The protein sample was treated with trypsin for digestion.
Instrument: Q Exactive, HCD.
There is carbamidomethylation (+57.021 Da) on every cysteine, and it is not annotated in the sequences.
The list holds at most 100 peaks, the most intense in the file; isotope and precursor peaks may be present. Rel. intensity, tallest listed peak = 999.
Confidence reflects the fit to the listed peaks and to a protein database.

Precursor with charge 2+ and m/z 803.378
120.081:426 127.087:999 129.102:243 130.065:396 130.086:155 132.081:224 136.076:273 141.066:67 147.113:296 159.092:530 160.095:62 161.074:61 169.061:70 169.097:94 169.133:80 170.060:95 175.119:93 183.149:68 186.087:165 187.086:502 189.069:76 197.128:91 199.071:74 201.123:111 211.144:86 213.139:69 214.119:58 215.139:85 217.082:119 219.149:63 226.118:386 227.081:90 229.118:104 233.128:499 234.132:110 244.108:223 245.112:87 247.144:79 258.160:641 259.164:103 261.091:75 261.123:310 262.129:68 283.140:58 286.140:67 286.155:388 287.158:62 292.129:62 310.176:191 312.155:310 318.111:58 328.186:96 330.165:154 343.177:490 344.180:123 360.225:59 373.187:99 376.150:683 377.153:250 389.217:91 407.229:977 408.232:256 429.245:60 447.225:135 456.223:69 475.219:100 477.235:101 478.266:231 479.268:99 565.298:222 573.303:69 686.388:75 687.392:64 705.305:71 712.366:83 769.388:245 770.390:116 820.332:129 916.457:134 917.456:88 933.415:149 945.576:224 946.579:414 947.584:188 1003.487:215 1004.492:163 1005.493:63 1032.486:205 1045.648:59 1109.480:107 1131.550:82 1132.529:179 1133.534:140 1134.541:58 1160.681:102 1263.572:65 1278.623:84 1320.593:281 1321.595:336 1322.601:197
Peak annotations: 147.113 y(1); 310.176 y(2); 407.229 y(3); 478.266 y(4); 565.298 y(5); 712.366 y(6); 769.388 y(7); 916.457 y(8); 1003.487 y(9); 1132.529 y(10); 1263.572 y(11); 1320.593 y(12); 286.155 b(2); 343.177 b(3); 129.102 y(1)-H2O; 130.086 y(1)-NH3; 389.217 y(3)-H2O; 258.160 a(2); 292.129 internal-SFG; 318.111 internal-GME; 120.081 imm F; 136.076 imm Y; 159.092 imm W; 160.095 imm W isotope; 259.164 a(2) isotope; 287.158 b(2) isotope; 344.180 b(3) isotope; 408.232 y(3) isotope; 479.268 y(4) isotope; 770.390 y(7) isotope; 917.456 y(8) isotope; 1004.492 y(9) isotope; 1005.493 y(9) 2nd isotope; 1133.534 y(10) isotope; 1134.541 y(10) 2nd isotope; 1321.595 y(12) isotope; 1322.601 y(12) 2nd isotope
Possible sequences:
1) VWGMESFGFSAPYK | high
PTMs: none; Backbone bonds with an ion: 12 of 13; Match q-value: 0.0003; Order taken from the database: V1-W2